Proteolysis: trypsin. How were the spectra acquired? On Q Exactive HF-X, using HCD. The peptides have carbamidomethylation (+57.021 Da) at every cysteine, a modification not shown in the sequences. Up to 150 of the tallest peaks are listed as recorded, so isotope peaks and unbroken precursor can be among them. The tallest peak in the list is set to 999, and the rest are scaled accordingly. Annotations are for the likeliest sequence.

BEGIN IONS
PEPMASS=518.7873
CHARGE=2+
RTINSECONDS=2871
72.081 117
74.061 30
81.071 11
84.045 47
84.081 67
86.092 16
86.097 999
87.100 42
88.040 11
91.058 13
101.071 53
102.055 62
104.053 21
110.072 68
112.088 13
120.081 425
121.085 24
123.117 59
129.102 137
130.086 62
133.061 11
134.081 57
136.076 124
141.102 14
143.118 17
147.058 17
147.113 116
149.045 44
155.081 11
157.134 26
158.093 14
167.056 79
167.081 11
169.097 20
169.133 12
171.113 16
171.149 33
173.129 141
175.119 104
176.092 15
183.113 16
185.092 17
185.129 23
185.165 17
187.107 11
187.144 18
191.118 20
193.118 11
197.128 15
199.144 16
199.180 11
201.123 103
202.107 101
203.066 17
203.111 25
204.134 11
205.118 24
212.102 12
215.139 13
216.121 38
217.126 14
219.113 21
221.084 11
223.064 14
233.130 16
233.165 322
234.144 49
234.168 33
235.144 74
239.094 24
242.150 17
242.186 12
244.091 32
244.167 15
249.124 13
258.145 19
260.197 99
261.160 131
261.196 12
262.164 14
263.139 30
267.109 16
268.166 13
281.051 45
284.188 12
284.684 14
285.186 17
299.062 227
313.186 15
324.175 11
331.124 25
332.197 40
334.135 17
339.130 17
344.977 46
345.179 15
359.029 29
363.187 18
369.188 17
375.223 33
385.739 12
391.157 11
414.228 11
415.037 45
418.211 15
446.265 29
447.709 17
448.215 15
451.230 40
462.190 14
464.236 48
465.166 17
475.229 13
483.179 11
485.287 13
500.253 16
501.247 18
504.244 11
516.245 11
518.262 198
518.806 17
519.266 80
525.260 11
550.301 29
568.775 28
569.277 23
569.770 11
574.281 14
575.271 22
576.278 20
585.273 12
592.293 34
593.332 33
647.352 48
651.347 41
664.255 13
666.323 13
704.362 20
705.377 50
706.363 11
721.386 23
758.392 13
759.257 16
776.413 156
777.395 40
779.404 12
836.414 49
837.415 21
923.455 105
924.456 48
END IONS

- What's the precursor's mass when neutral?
  From (m/z − 1.00728) × 2 we get 1035.560 Da.

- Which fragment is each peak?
  74.061 [immonium T]; 84.045 [immonium E-H2O]; 84.081 [immonium K-NH3]; 86.097 [immonium L/I]; 87.100 [immonium L/I M+1]; 101.071 [immonium Q]; 102.055 [immonium E]; 120.081 [immonium F]; 121.085 [immonium F M+1]; 129.102 [y1-H2O]; 130.086 [y1-NH3]; 147.113 [y1]; 157.134 [int AL-CO]; 185.129 [int AL]; 191.118 [int FA-CO]; 219.113 [int FA]; 233.165 [a2]; 234.144 [y2]; 234.168 [a2 M+1]; 242.150 [int LQ]; 261.160 [b2]; 262.164 [b2 M+1]; 313.186 [int ALQ]; 332.197 [b3]; 345.179 [y3-H2O]; 363.187 [y3]; 464.236 [y4]; 574.281 [y5-H2O]; 575.271 [y5-NH3]; 592.293 [y5]; 705.377 [y6]; 776.413 [y7]

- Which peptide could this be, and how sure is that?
  #1 LFALQTESK, firm